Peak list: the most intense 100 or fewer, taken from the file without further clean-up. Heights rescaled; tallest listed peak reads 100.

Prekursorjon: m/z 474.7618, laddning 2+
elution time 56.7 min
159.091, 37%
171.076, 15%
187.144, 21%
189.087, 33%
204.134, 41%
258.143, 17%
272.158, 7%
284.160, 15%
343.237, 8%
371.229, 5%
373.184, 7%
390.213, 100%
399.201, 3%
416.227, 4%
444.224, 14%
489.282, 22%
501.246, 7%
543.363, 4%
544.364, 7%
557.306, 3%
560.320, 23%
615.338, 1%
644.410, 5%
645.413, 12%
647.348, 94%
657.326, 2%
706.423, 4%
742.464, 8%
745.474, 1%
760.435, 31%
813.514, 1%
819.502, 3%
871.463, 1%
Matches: {"STISAVWGK": "confident"}
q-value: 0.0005 | Measured neutral mass: 947.509 Da
Peak labels:
390.213  y3
647.348  y6
204.134  y2
159.091  imm. W
189.087  b2
760.435  y7
560.320  y5
489.282  y4
258.143  int(SAV)
284.160  b3-H2O
171.076  b2-H2O
444.224  int(SAVW)
272.158  int(ISA)
373.184  y3-NH3
371.229  int(ISAV)

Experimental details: organism=Salmo salar. Sample conditions: material: blood plasma. enzyme=trypsin. Acquisition was done on Q Exactive.